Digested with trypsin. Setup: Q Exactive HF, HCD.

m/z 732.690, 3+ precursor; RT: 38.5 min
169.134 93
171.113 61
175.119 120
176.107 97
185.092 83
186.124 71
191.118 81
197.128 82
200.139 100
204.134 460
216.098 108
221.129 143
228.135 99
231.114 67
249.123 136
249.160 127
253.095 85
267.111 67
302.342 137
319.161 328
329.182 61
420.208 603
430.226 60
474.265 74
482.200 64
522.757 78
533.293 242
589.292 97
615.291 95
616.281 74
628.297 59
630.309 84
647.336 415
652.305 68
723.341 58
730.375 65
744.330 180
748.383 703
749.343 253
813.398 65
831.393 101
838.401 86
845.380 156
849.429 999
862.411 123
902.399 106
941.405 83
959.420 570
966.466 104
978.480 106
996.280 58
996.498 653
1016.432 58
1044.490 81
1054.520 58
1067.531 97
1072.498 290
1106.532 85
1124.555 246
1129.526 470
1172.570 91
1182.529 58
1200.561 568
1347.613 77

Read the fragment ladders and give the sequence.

Precursor (3+) at m/z 732.690: neutral mass 2195.048 Da.

Starting from water plus a proton (19.018), the y series reads from the C-terminus:
y2 204.134: +185.116 = a mass that would fit G + K
y3 319.161: +115.027 = D
y4 420.208: +101.047 = T
y5 533.293: +113.085 = L/I
y6 647.336: +114.043 = N
y7 748.383: +101.047 = T
y8 849.429: +101.046 = T
y9 996.498: +147.069 = F
y10 1067.531: +71.033 = A
y11 1124.555: +57.024 = G
How far from the last y ion to MH+? 1071.50 = an unresolved gap

b series read N-terminus first; origin at a proton (1.007):
b? 615.291: +614.284 = an unresolved gap
b? 744.330: +129.039 = E
b? 845.380: +101.050 = T
b? 902.399: +57.019 = G
b? 959.420: +57.021 = G
b? 1072.498: +113.078 = L/I
b? 1129.526: +57.028 = G
b? 1200.561: +71.035 = A

So far the sequence reads {614.284}ETGGLGAFTTNLTD{185.116}, with masses in place of the unread parts. I and L are not distinguished.

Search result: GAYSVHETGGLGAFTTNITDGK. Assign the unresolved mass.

614.284 Da is GAYSVH, whose residues add up to 614.281.
185.116 Da is GK, whose residues add up to 185.116.
Total: 2195.049 Da calculated, 2195.048 Da from the precursor.

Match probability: 99%
Ions assigned: 204.134 y2 +GK | 319.161 y3 +D | 420.208 y4 +T | 533.293 y5 +I | 647.336 y6 +N | 748.383 y7 +T | 849.429 y8 +T | 996.498 y9 +F | 1067.531 y10 +A | 1124.555 y11 +G | 615.291 b6 | 744.330 b7 +E | 845.380 b8 +T | 902.399 b9 +G | 959.420 b10 +G | 1072.498 b11 +L | 1129.526 b12 +G | 1200.561 b13 +A | 186.124 y2-H2O | 630.309 y6-NH3 | 730.375 y7-H2O | 978.480 y9-H2O | 941.405 b10-H2O | 1172.570 a13 | 171.113 GL internal | 200.139 NI-CO internal | 216.098 TN internal | 221.129 FT-CO internal | 228.135 NI internal | 231.114 FT-H2O internal | 249.123 FT internal | 267.111 HE internal | 329.182 TNI internal | 430.226 TTNI internal